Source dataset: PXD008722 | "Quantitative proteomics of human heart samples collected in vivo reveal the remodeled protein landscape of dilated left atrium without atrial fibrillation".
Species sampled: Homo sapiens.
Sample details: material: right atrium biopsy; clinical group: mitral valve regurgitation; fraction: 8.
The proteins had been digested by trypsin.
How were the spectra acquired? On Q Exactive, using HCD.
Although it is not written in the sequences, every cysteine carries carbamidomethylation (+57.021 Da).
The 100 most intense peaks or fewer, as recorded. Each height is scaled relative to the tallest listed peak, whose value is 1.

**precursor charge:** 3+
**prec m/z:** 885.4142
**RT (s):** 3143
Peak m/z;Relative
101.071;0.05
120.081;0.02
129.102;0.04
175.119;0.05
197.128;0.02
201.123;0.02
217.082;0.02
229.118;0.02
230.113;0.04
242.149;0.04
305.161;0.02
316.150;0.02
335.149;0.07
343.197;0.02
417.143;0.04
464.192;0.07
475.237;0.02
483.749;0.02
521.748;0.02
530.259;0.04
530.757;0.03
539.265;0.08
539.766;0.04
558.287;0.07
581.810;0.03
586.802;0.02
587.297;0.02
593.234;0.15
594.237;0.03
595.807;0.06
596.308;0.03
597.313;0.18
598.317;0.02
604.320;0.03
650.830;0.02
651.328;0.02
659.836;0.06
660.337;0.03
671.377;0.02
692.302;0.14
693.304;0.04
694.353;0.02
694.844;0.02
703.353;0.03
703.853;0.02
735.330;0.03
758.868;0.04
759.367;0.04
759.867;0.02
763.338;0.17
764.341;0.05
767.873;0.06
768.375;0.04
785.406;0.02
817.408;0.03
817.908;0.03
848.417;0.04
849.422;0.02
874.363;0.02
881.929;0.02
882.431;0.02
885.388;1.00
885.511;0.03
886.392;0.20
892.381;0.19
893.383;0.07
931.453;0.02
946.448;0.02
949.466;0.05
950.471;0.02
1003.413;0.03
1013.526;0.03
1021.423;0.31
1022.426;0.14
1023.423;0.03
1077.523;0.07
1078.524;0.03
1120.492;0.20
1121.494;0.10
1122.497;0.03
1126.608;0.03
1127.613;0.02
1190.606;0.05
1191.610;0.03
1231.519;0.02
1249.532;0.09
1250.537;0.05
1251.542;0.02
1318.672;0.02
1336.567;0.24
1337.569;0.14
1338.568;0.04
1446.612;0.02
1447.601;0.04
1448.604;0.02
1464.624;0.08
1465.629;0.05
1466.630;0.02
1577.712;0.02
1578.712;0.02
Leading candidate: KKM(ox)ESDLTQLQSEVEEAVQ(deam)ECR
How sure: 99%
Competing matches: none found
Intensity explained: 71%; Bonds covered: 17 of 21
Fragment annotation: 101.071 [immonium Q] | 129.102 [b2++] | 175.119 [y1] | 201.123 [int DL-CO] | 217.082 [int ES] | 229.118 [int DL] | 230.113 [int TQ] | 242.149 [int QL] | 316.150 [int SDL] | 335.149 [y2] | 343.197 [int LTQ] | 464.192 [y3] | 475.237 [b8++] | 530.259 [b9-H2O++] | 530.757 [b9-H2O++ isotope] | 539.265 [b9++] | 539.766 [b9++ isotope] | 586.802 [b10-H2O++] | 593.234 [y4] | 594.237 [y4 isotope] | 595.807 [b10++] | 596.308 [b10++ isotope] | 650.830 [b11-H2O++] | 651.328 [b11-NH3++] | 659.836 [b11++] | 660.337 [b11++ isotope] | 692.302 [y5] | 693.304 [y5 isotope] | 694.353 [b12-H2O++] | 694.844 [b12-NH3++] | 703.353 [b12++] | 703.853 [b12++ isotope] | 735.330 [b6] | 758.868 [b13-H2O++] | 759.367 [b13-NH3++] | 759.867 [b13-NH3++ isotope] | 763.338 [y6] | 764.341 [y6 isotope] | 767.873 [b13++] | 768.375 [b13++ isotope] | 817.408 [b14++] | 817.908 [b14++ isotope] | 848.417 [b7] | 849.422 [b7 isotope] | 874.363 [y7-H2O] | 881.929 [b15++] | 882.431 [b15++ isotope] | 892.381 [y7] | 893.383 [y7 isotope] | 931.453 [b8-H2O] | 946.448 [b16++] | 949.466 [b8] | 950.471 [b8 isotope] | 1003.413 [y8-H2O] | 1013.526 [b9-CH4SO] | 1021.423 [y8] | 1022.426 [y8 isotope] | 1023.423 [y8 2nd isotope] | 1077.523 [b9] | 1078.524 [b9 isotope] | 1120.492 [y9] | 1121.494 [y9 isotope] | 1122.497 [y9 2nd isotope] | 1126.608 [b10-CH4SO] | 1127.613 [b10-CH4SO isotope] | 1190.606 [b10] | 1191.610 [b10 isotope] | 1231.519 [y10-H2O] | 1249.532 [y10] | 1250.537 [y10 isotope] | 1251.542 [y10 2nd isotope] | 1318.672 [b11] | 1336.567 [y11] | 1337.569 [y11 isotope] | 1338.568 [y11 2nd isotope] | 1446.612 [y12-H2O] | 1447.601 [y12-NH3] | 1448.604 [y12-NH3 isotope] | 1464.624 [y12] | 1465.629 [y12 isotope] | 1466.630 [y12 2nd isotope] | 1577.712 [y13] | 1578.712 [y13 isotope]